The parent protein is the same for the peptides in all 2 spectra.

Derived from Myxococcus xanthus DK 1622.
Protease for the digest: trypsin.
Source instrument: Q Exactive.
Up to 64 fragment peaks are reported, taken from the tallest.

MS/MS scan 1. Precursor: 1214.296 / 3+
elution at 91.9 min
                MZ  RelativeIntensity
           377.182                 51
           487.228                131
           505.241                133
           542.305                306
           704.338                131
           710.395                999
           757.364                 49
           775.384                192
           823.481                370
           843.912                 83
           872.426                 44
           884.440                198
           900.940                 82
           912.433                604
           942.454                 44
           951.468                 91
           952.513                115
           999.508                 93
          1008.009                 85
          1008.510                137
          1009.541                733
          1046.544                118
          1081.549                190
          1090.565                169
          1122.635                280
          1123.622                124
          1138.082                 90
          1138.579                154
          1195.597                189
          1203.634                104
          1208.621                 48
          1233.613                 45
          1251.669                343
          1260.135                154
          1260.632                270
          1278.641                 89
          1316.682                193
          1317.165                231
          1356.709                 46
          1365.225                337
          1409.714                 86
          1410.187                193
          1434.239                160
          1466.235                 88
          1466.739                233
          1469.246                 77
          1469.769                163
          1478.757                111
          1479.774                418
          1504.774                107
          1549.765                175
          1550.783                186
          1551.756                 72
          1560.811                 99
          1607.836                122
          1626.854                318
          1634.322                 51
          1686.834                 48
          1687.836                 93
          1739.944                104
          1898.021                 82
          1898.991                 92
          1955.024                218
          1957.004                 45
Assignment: GAFTGAQAAHPGLVEAAHGGTLFLDEIGELPAPAQAR - fairly confident
Matched peaks: 542.305 (y5+), 710.395 (y7+), 823.481 (y8+), 952.513 (y9+), 1009.541 (y10+), 1122.635 (y11+), 1251.669 (y12+), 1479.774 (y14+), 1626.854 (y15+), 1739.944 (y16+), 1898.021 (y18+), 1955.024 (y19+), 1046.544 (y20++), 1365.225 (y27++), 1469.246 (y29++), 1504.774 (y30++), 377.182 (b4+), 505.241 (b6+), 704.338 (b8+), 775.384 (b9+), 912.433 (b10+), 1278.641 (b14+), 1478.757 (b16+), 1549.765 (b17+), 1686.834 (b18+), 843.912 (b18++), 872.426 (b19++), 900.940 (b20++), 951.468 (b21++), 1008.009 (b22++), 1081.549 (b23++), 1138.082 (b24++), 1195.597 (b25++), 1260.135 (b26++), 1316.682 (b27++), 1409.714 (b29++), 1466.235 (b30++), 1634.322 (b34++), 1356.709 (y27-NH3++), 487.228 (b6-H2O+), 757.364 (b9-H2O+), 1260.632 (b14-H2O+), 942.454 (b21-H2O++), 999.508 (b22-NH3++), 884.440 (a10+), 1208.621 (prec-NH3+++), 1008.510 (b22++ M+1), 1138.579 (b24++ M+1), 1466.739 (b30++ M+1), 1687.836 (b18+ M+1)

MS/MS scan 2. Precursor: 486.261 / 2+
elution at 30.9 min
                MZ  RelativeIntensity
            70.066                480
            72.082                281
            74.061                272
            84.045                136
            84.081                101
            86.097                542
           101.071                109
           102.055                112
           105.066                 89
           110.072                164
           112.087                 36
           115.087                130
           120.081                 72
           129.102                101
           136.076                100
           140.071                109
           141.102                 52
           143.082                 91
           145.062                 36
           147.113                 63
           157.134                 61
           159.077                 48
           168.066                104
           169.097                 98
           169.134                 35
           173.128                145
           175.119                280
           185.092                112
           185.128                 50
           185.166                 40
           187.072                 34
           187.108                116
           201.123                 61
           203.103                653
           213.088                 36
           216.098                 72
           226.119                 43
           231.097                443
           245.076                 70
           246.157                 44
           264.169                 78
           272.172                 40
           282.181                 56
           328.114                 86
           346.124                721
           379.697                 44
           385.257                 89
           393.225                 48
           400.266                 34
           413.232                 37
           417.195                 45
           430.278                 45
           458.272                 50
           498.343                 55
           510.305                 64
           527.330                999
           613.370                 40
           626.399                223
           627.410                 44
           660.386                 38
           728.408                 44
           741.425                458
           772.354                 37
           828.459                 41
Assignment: TEDVPALAR - confident
Matched peaks: 175.119 (y1+), 246.157 (y2+), 430.278 (y4+), 527.330 (y5+), 264.169 (y5++), 626.399 (y6+), 741.425 (y7+), 231.097 (b2+), 346.124 (b3+), 510.305 (y5-NH3+), 213.088 (b2-H2O+), 328.114 (b3-H2O+), 74.061 (a1+), 203.103 (a2+), 141.102 (int PA-CO), 157.134 (int AL-CO), 169.097 (int PA), 185.128 (int AL), 245.076 (int ED), 282.181 (int PAL), 70.066 (imm P), 72.082 (imm V), 84.045 (imm E-H2O), 86.097 (imm L/I), 102.055 (imm E), 112.087 (imm R-NH3)

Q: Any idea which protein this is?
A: Sigma-54 dependent DNA-binding response regulator (MXAN_5853, Q1D033).

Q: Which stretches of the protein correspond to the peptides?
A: GAFTGAQAAHPGLVEAAHGGTLFLDEIGELPAPAQAR (213-249), TEDVPALAR (313-321).

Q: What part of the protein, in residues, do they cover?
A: 10% of the sequence (46 out of 460 residues).